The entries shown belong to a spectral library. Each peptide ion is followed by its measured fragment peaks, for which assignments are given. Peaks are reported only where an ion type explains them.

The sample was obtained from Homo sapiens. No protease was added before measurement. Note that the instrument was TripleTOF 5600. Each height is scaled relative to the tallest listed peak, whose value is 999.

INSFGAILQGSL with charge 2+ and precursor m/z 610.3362
219.136 662 y2
228.135 787 b2
242.152 811 int. GAI
363.169 621 int. SFGA
386.206 629 y4-H2O
404.215 507 y4
499.293 702 y5-H2O
517.296 661 y5
572.281 944 b6-H2O
573.267 999 b6-NH3
630.383 690 y6
703.379 570 b7
944.527 469 b9
Probability: 0.99

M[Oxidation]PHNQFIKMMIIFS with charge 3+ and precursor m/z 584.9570
120.079 999 immonium F
235.105 160 y2-H2O
252.112 98 int. HN
253.116 576 y2
263.085 114 int. MM
504.264 134 int. IKMM
527.241 137 int. HNQF
694.345 164 b11^2+
750.868 195 b12^2+
771.325 94 b6
884.403 304 b7
1143.549 135 b9
1274.587 97 b10
1387.689 169 b11
1472.759 104 a12
1500.762 886 b12
1647.815 160 b13
Probability: 0.98